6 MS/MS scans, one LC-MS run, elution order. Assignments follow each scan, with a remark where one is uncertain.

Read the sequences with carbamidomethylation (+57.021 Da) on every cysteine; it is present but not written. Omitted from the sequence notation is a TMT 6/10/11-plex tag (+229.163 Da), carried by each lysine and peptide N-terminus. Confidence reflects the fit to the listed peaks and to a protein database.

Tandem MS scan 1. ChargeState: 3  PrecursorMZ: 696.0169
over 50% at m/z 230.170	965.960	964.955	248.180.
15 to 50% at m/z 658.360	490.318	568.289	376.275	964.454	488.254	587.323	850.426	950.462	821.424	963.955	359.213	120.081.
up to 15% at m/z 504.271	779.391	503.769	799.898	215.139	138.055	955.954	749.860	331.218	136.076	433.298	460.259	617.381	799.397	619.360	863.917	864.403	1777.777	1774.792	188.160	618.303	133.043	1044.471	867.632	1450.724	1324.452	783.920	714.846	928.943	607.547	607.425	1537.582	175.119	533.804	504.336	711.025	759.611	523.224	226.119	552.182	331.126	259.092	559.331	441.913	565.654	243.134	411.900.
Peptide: EEVAYEERACEGGK with an M+1 precursor - 99%
Theoretical neutral mass: 2084.0250 Da | Matched intensity: 55%
Explained peaks: 230.170 (tag ion), 658.360 (b4), 490.318 (y3), 568.289 (y8²⁺), 376.275 (y1), 488.254 (b2), 587.323 (b3), 850.426 (y6), 950.462 (b6), 821.424 (b5), 359.213 (b1), 504.271 (y7²⁺ iso1), 779.391 (y5), 503.769 (y7²⁺), 799.898 (y12²⁺ iso1), 749.860 (y11²⁺), 331.218 (a1), 136.076 (imm(Y)), 433.298 (y2), 460.259 (a2), 799.397 (y12²⁺), 619.360 (y4), 863.917 (y13²⁺), 618.303 (b8²⁺), 133.043 (imm(C(cam))), 259.092 (EE internal), 559.331 (a3)

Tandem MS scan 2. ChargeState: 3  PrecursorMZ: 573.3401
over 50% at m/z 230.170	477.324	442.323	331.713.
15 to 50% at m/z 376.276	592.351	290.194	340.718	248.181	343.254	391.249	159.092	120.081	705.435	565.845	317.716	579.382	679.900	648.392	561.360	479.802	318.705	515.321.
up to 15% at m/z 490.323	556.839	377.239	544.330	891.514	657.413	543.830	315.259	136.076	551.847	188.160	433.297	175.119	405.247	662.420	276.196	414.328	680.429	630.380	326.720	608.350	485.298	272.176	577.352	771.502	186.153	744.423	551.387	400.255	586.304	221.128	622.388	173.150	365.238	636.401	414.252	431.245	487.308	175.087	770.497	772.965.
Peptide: LVHTFWIDTK - 99%
Theoretical neutral mass: 1716.9969 Da | Mass error: +0.9 ppm | Matched intensity: 59%
Explained peaks: 230.170 (tag ion), 477.324 (y2), 442.323 (b2), 331.713 (b4-H2O²⁺), 376.276 (y1), 592.351 (y3), 290.194 (b3²⁺), 340.718 (b4²⁺), 343.254 (b1), 159.092 (imm(W)), 120.081 (imm(F)), 705.435 (y4), 579.382 (b3), 891.514 (y5), 315.259 (a1), 405.247 (b5-H2O²⁺), 662.420 (b4-H2O), 414.328 (a2), 680.429 (b4), 551.387 (a3), 414.252 (b5²⁺)

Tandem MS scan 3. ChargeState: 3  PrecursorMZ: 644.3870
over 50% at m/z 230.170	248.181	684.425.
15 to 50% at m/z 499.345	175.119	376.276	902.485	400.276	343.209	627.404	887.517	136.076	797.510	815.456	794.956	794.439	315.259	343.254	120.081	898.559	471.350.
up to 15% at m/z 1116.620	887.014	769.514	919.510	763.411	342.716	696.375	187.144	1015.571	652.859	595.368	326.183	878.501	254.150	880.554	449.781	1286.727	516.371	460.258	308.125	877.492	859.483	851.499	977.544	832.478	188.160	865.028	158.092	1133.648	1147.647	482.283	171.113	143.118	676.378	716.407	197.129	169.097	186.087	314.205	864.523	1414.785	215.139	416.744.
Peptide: LGVQGLTISGYLRPAR with an M+1 precursor - 99%
Theoretical neutral mass: 1929.1363 Da | Matched intensity: 66%
Explained peaks: 230.170 (tag ion), 684.425 (b5), 499.345 (b3), 175.119 (y1), 902.485 (y8-NH3), 400.276 (b2), 343.209 (y3), 627.404 (b4), 136.076 (imm(Y)), 797.510 (b6), 815.456 (y7-NH3), 315.259 (a1), 343.254 (b1), 898.559 (b7), 471.350 (a3), 1116.620 (y10-NH3), 769.514 (a6), 919.510 (y8), 187.144 (LT-CO internal), 1015.571 (y9-NH3), 595.368 (y5-NH3), 326.183 (y3-NH3), 1286.727 (y12-NH3), 460.258 (y8²⁺), 308.125 (SGY internal), 832.478 (y7), 158.092 (y1-NH3), 1133.648 (y10), 482.283 (y4-NH3), 171.113 (GL internal), 143.118 (GL-CO internal), 716.407 (y13²⁺), 197.129 (LT-H2O internal), 169.097 (PA internal), 186.087 (QG internal), 1414.785 (y13-NH3), 215.139 (LT internal), 416.744 (y7²⁺)

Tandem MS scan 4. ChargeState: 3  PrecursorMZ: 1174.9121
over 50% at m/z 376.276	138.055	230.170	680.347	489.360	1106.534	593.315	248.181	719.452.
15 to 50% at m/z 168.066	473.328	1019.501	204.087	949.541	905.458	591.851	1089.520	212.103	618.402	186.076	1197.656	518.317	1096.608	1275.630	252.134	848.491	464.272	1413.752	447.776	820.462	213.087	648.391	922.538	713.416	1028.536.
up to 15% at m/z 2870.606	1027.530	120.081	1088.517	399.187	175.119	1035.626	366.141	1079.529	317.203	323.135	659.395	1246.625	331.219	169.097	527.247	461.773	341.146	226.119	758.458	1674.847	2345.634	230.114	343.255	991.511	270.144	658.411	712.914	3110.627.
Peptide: SFESPQNSPATEQ(deam)TIFDSQTFTETELK with an M+1 precursor - 45%; SFESPQNSPATEQTIFDSQ(deam)TFTETELK with an M+1 precursor - 30%; SFESPQNSPATEQTIFDSQTFTETELK with an M+2 precursor - 15%
Explained peaks, assuming the first: 376.276 (y1), 230.170 (tag ion), 680.347 (b4), 489.360 (y2), 1106.534 (b8), 593.315 (b3), 719.452 (y4), 1019.501 (b7), 949.541 (y6), 905.458 (b6), 1089.520 (b8-H2O iso1), 212.103 (QT-H2O internal), 618.402 (y3), 1197.656 (y8), 1096.608 (y7), 252.134 (PAT-H2O internal), 848.491 (y5), 464.272 (b2), 120.081 (imm(F)), 1088.517 (b8-H2O), 399.187 (PATE internal), 317.203 (b1), 169.097 (PA internal), 226.119 (PQ internal), 1674.847 (y12), 230.114 (QT internal), 991.511 (a7), 270.144 (PAT internal)

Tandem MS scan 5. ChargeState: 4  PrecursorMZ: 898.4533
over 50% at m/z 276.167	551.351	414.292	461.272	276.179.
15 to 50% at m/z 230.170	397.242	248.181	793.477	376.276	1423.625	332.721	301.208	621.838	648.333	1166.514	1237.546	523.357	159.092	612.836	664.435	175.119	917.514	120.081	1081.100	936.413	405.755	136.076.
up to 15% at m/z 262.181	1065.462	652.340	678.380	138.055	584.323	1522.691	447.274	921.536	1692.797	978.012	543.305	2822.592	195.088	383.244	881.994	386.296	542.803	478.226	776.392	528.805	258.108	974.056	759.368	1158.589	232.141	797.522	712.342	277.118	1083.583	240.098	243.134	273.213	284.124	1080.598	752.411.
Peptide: ALHLEQYTGLFEQHGLVWATECQGLSDTR with an M+2 precursor - 99%
Theoretical neutral mass: 3587.7670 Da | Matched intensity: 78%
Explained peaks: 276.167 (y2), 551.351 (b3), 414.292 (b2), 461.272 (b6²⁺), 276.179 (b3²⁺), 230.170 (tag ion), 397.242 (b5²⁺), 793.477 (b5), 1423.625 (y12), 332.721 (b4²⁺), 301.208 (b1), 621.838 (b9²⁺), 648.333 (y6), 1166.514 (y10), 1237.546 (y11), 523.357 (a3), 159.092 (imm(W)), 612.836 (b9-H2O²⁺), 664.435 (b4), 175.119 (y1), 120.081 (imm(F)), 936.413 (y8), 136.076 (imm(Y)), 1065.462 (y9), 678.380 (b10²⁺), 584.323 (b8-H2O²⁺), 1522.691 (y13), 921.536 (b6), 1692.797 (y15), 543.305 (b7²⁺ iso1), 195.088 (HG internal), 386.296 (a2), 542.803 (b7²⁺), 478.226 (y4), 776.392 (y7), 258.108 (EQ internal), 759.368 (y7-NH3), 277.118 (FE internal), 1083.583 (b17²⁺), 240.098 (EQ-H2O internal), 243.134 (LE internal), 273.213 (a1)

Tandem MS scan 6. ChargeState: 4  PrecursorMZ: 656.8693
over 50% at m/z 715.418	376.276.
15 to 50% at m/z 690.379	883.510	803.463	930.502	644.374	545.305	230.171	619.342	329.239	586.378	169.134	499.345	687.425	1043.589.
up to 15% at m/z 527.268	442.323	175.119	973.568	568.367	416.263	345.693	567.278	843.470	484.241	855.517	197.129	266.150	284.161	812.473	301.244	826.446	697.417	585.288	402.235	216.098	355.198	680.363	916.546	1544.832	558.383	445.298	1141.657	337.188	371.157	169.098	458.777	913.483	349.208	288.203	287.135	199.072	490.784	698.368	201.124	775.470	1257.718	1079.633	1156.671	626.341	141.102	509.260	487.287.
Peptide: VLGSEPAPVSAETLLSQAVEQLR with an M+1 precursor - 99%
Theoretical neutral mass: 2622.4431 Da | Matched intensity: 63%
Explained peaks: 715.418 (b5), 883.510 (b7), 930.502 (y8), 644.374 (y5), 545.305 (y4), 230.171 (tag ion), 329.239 (b1), 586.378 (b4), 169.134 (PV-CO internal), 499.345 (b3), 687.425 (a5), 1043.589 (y9), 442.323 (b2), 175.119 (y1), 568.367 (b4-H2O), 416.263 (y3), 843.470 (y7), 484.241 (PVSAE internal), 855.517 (a7), 197.129 (PV internal), 266.150 (PAP internal), 284.161 (PVS internal), 812.473 (b6), 301.244 (a1), 826.446 (y7-NH3), 585.288 (PVSAET internal), 216.098 (SQ internal), 355.198 (APVS internal), 1544.832 (y14), 558.383 (a4), 371.157 (GSEP internal), 169.098 (PA internal), 913.483 (y8-NH3), 288.203 (y2), 287.135 (SQA internal), 201.124 (LS internal), 1257.718 (y11), 1079.633 (b9), 1156.671 (y10), 141.102 (PA-CO internal)

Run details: Material from Homo sapiens was analysed. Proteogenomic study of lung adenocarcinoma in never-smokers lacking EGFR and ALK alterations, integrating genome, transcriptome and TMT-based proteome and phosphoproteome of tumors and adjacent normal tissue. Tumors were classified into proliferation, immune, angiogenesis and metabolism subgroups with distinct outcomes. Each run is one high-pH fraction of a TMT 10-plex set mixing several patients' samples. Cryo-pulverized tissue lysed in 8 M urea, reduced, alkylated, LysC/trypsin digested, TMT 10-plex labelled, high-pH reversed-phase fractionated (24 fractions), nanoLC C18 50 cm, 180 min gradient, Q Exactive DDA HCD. The sample: material: lung tissue; clinical group: never-smoker lung adenocarcinoma without EGFR or ALK alteration; extract: tryptic peptides, high-pH reversed-phase fraction, global proteome; fraction: 1. The digestion used trypsin. Fragmentation was carried out by HCD, with Q Exactive as the instrument.